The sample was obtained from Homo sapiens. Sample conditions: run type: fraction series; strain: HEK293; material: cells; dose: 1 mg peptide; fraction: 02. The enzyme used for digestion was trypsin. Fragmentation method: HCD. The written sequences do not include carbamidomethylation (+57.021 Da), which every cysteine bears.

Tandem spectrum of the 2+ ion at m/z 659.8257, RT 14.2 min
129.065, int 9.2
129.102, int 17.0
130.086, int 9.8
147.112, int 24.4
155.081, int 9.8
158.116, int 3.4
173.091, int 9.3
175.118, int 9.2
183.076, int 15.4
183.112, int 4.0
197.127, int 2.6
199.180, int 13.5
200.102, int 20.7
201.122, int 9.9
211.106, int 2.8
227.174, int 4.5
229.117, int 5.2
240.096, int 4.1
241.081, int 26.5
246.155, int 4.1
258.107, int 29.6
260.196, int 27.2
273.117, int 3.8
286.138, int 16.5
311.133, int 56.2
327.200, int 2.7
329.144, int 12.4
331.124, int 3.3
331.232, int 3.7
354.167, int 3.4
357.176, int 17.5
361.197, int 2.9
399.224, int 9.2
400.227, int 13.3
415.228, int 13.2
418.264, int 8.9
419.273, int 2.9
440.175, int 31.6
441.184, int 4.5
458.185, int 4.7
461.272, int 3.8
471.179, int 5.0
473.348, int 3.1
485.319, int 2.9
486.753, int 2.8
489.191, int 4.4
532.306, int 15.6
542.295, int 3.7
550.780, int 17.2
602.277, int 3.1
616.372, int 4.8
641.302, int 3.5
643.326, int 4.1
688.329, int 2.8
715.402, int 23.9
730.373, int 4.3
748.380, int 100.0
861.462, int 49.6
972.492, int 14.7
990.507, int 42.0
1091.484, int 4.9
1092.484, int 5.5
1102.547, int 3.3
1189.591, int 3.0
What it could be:
- EAQELSQ[Deamidated]NSAIK, good
Molecular formula: C54H91N15O23 | Precursor mass error: -3.3 ppm | Explained intensity: 68% | Cleavages seen: 9 of 11 | Species: Homo sapiens | Order taken from the database: A2-Q3, S6-Q7
Ion assignments:
- y1, 147.11
- y2, 260.20
- y3, 331.23
- y4, 418.26
- y5, 532.31
- y7, 748.38
- y8, 861.46
- y9, 990.51
- y11, 1189.59
- b3, 329.14
- b4, 458.19
- y1-H2O, 129.10
- y1-NH3, 130.09
- y7-H2O, 730.37
- y9-H2O, 972.49
- y9-H2O(2+), 486.75
- y10-H2O(2+), 550.78
- b2-H2O, 183.08
- b3-H2O, 311.13
- b4-H2O, 440.18
- a2, 173.09
- internal-LS-H2O, 183.11
- internal-AQ, 200.10
- internal-LS, 201.12
- internal-QE-H2O, 240.10
- internal-QE, 258.11
- internal-NSA, 273.12
- internal-SQ[Deamidated]N, 331.12